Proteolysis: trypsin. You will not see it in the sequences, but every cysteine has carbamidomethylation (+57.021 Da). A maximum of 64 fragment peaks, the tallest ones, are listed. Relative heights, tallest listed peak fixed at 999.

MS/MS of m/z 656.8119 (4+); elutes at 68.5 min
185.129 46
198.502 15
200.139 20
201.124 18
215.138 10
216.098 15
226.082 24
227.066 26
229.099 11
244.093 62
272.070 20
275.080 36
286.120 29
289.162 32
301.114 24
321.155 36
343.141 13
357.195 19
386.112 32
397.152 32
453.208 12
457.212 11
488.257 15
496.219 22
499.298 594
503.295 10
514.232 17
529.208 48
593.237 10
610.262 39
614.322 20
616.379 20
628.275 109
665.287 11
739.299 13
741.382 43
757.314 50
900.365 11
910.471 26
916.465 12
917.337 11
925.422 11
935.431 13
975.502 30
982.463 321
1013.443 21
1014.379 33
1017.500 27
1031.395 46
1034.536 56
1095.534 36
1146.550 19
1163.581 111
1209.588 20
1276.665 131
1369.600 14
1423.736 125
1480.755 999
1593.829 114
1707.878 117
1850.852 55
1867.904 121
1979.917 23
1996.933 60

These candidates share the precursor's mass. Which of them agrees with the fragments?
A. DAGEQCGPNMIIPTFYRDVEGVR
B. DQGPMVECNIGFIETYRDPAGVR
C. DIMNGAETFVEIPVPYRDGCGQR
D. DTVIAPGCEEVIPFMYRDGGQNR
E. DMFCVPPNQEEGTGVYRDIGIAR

Answer: B
Matched b and y ions by option: 1 for A, 18 for B, 0 for C, 1 for D and 0 for E.

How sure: very high
Peak assignments: a2+ = 216.098 | b2-H2O+ = 226.082 | b2-NH3+ = 227.066 | internal PM = 229.099 | b2+ = 244.093 | internal CN = 275.080 | internal GPM = 286.120 | b3+ = 301.114 | internal PMVE = 457.212 | y5+ = 499.298 | b5+ = 529.208 | b6-H2O+ = 610.262 | y6+ = 614.322 | b6+ = 628.275 | b7-H2O+ = 739.299 | b7+ = 757.314 | y8-NH3+ = 916.465 | b8+ = 917.337 | b9-NH3+ = 1014.379 | y9-NH3+ = 1017.500 | b9+ = 1031.395 | y9+ = 1034.536 | y10-NH3+ = 1146.550 | y10+ = 1163.581 | y11+ = 1276.665 | y12+ = 1423.736 | y13+ = 1480.755 | y14+ = 1593.829 | y15+ = 1707.878 | y16+ = 1867.904 | y17-NH3+ = 1979.917 | y17+ = 1996.933